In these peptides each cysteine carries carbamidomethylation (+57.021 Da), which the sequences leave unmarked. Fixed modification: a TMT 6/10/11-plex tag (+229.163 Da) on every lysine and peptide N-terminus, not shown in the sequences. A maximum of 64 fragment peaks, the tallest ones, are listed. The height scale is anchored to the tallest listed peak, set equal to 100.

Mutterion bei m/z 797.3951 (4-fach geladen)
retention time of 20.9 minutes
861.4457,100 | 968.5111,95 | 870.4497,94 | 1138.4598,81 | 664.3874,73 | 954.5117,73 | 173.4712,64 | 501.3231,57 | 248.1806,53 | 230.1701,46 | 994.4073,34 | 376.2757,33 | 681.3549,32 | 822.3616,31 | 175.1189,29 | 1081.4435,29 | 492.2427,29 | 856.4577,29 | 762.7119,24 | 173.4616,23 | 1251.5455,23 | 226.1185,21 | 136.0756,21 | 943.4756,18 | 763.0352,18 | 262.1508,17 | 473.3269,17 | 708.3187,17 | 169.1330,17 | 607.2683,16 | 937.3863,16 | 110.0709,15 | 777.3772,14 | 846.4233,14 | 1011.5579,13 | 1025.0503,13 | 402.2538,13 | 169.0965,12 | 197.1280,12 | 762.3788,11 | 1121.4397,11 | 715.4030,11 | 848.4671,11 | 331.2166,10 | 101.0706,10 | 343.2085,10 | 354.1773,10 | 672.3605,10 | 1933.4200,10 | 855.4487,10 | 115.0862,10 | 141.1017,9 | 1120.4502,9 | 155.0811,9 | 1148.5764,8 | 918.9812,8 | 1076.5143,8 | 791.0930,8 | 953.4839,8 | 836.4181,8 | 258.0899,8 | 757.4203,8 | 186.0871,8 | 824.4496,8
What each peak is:
ion	m/z
y1 +R	175.1189
y2 +S	262.1508
y4 +TE	492.2427
y5 +D	607.2683
y6 +T	708.3187
y7 +N	822.3616
y8 +D	937.3863
y9 +G	994.4073
y10 +S	1081.4435
y11 +G	1138.4598
y12 +L	1251.5455
b1 +T	331.2166
b2 +A	402.2538
b3 +V	501.3231
b4 +Y	664.3874
b6 +PS	848.4671
b9 +GQN[+0.9840]	1148.5764
b11²⁺ +GR	681.3549
b15²⁺	870.4497
b16²⁺ +P	918.9812
b17²⁺ +V	968.5111
b18²⁺ +L	1025.0503
y11-H2O	1120.4502
y11-NH3	1121.4397
b15-H2O²⁺	861.4457
a3	473.3269
int PV-CO	169.1330
int GQ	186.0871
int PV	197.1280
imm(Q)	101.0706
imm(Y)	136.0756
tag ion	230.1701
Candidates, best first:
- TAVYPSGQN[+0.9840]GRPPPSPVLGSGDNTDTESR 95%
PTMs: deamidation on N9 | Monoisotopic mass: 3185.5428 Da | Error: +2.7 ppm | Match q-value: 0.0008 | Protein: Putative GTPase-activating protein (CTHT_0009520, G0S0C4) | Residues: 42-70 | Protein's organism: Chaetomium thermophilum | Measured neutral mass: 3185.551 Da | Residues the ladder does not order: P5-S6, G7-N9, G10-R11, P12-S15, T26-E27

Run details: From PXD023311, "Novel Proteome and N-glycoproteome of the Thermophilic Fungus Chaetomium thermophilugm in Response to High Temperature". The sample analysed here came from Thermochaetoides thermophila. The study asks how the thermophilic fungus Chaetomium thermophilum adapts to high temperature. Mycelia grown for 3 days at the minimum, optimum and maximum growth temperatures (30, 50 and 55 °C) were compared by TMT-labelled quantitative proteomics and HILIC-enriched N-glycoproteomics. Experimental condition: strain: CGMCC 3.17990; material: mycelium; medium: CCM medium; time: 3 days growth; temperature: 30, 50 and 55 °C mixed in one TMT set; fraction: 4. The proteins had been digested by trypsin. Precursors were fragmented using HCD; instrument: Q Exactive Plus.